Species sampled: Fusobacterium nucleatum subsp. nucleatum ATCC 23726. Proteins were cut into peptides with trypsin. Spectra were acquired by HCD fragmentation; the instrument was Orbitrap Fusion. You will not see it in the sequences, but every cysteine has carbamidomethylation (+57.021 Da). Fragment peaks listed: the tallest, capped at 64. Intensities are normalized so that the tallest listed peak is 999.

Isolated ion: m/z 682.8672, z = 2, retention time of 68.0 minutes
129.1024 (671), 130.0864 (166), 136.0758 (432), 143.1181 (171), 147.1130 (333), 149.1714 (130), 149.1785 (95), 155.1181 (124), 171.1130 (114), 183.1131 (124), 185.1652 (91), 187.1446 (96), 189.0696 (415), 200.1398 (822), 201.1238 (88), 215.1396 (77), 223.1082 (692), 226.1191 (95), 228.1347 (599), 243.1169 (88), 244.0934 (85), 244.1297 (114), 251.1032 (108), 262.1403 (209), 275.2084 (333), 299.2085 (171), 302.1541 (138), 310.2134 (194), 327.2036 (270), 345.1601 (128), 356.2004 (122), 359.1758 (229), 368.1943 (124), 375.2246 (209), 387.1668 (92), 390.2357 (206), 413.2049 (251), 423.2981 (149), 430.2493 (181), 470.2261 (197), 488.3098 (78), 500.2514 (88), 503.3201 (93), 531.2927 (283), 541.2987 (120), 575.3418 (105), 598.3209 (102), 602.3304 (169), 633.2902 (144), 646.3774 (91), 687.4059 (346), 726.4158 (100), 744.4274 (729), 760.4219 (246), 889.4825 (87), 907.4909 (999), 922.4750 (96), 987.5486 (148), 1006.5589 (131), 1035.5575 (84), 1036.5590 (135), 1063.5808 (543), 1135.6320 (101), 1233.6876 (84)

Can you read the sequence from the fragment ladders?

Precursor m/z = 682.8672, charge = 2+, neutral mass = 1363.720 Da.

The y series is read from the C-terminus and starts from water plus a proton (19.018):
y1 147.1130: +128.0952 = K
y2 275.2084: +128.0954 = K
y3 390.2357: +115.0273 = D
y4 503.3201: +113.0844 = L/I
y6 687.4059: +184.0858 = maybe P + S; order not shown
y7 744.4274: +57.0215 = G
y8 907.4909: +163.0635 = Y
y9 1006.5589: +99.0680 = V
y10 1063.5808: +57.0219 = G
y12 1233.6876: +170.1068 = maybe A + V, or G + L/I; order not shown
The whole peptide (MH+) lies 131.04 above the last y ion, matching M

In the b series, reading runs from the N-terminus and begins at a proton (1.007):
b2 189.0696: +188.0623 = maybe G + M, or S + T; order not shown
b3 302.1541: +113.0845 = L/I
b4 359.1758: +57.0217 = G

b 189.0696 plus y 1233.6876 differs from the neutral mass plus two protons by 57.02 = G

So far the sequence reads MGLGVYG(184.0858 Da)LDKK, with masses in place of the unread parts. Leu and Ile weigh the same, so both are written L.

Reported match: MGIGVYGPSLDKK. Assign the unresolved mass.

184.0858 Da is PS, whose residues add up to 184.085.
The whole peptide comes to 1363.717 Da, against 1363.720 measured.

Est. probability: 99%
Ion assignments:
- y1-H2O, 129.1024
- y1-NH3, 130.0864
- imm(Y), 136.0758
- y1, 147.1130
- b2, 189.0696
- internal GIG, 228.1347
- y2, 275.2084
- b3, 302.1541
- internal GIGV, 327.2036
- b4, 359.1758
- y3, 390.2357
- internal PSLD, 413.2049
- y4, 503.3201
- internal PSLDK, 541.2987
- y6, 687.4059
- y7-H2O, 726.4158
- y7, 744.4274
- y8-H2O, 889.4825
- y8, 907.4909
- y9, 1006.5589
- y10, 1063.5808
- y12, 1233.6876
Further peaks fit a co-eluting peptide: SYQNINASIIDK (2+, m/z 683.36): b2 251.1032, y2 262.1403, y3 375.2246, y4 488.3098, y5 575.3418, y6 646.3774, y7 760.4219, y9 987.5486